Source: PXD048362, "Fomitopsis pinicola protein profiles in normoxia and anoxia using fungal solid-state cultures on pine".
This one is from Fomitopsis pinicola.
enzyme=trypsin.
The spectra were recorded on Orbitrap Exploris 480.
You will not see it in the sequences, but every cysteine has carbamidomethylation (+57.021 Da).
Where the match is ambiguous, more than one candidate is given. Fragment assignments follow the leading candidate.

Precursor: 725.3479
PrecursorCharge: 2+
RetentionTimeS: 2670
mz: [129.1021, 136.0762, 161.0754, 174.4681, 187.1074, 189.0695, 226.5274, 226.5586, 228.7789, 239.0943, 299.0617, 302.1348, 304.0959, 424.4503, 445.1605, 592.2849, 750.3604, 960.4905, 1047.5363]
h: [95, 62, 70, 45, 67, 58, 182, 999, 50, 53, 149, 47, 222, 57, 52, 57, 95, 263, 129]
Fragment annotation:
129.1021 y1-H2O
161.0754 a2
189.0695 b2
302.1348 DVS internal
304.0959 b3
592.2849 y6
750.3604 y8
960.4905 y10
1047.5363 y11
Top hit: GMDVSPLSASESAAK
Confidence in the match: fairly confident, 90%
Other contenders: n/a
Modified residues: none; Bonds covered: 6 of 14; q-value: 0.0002; Protein: phosphomevalonate kinase (FOMPIDRAFT_62407, S8DT25); Residues: 494-508; Stretches of unproven order: G1-M2, P6-L7, S8-A9, S10-K15